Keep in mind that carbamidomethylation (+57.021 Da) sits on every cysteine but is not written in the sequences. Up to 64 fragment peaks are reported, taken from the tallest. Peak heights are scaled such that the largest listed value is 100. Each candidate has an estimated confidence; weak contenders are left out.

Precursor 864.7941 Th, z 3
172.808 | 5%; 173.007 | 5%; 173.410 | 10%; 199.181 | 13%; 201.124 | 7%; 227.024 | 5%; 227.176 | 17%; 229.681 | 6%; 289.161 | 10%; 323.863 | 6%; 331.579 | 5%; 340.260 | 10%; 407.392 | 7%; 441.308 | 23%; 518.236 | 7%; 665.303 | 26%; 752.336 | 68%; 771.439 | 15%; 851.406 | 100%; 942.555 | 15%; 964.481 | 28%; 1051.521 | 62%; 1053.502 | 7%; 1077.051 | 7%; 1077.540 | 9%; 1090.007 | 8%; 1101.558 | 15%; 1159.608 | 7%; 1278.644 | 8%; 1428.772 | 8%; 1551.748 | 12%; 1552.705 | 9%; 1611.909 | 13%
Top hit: LILTPVSAFVGSENLSIVSFNDNR
Estimated probability: 99%
Formula: C116H186N30O37
Mass error: +0.4 ppm
Share of listed intensity explained: 75%
Cleavages seen: 14 of 23
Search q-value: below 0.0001
From protein: phospholipase D (cls, A0A0D8FXW0)
Location: 332-355
Organism: Ferrimicrobium acidiphilum
Precursor neutral mass: 2591.360 Da
Assignments: 289.161 is y2+ | 518.236 is y4+ | 665.303 is y5+ | 752.336 is y6+ | 851.406 is y7+ | 964.481 is y8+ | 1051.521 is y9+ | 1278.644 is y11+ | 1551.748 is y14+ | 227.176 is b2+ | 340.260 is b3+ | 441.308 is b4+ | 942.555 is b9+ | 1428.772 is b14+ | 199.181 is a2+ | 201.124 is int(LS)

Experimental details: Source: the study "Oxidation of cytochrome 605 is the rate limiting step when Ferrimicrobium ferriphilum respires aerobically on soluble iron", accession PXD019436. The sample was obtained from Ferrimicrobium acidiphilum DSM 19497. Conditions of this sample: strain: DSM 19497; material: cells. Protease used: trypsin. Mass spectrometer: Orbitrap Fusion. Fragmentation method: HCD.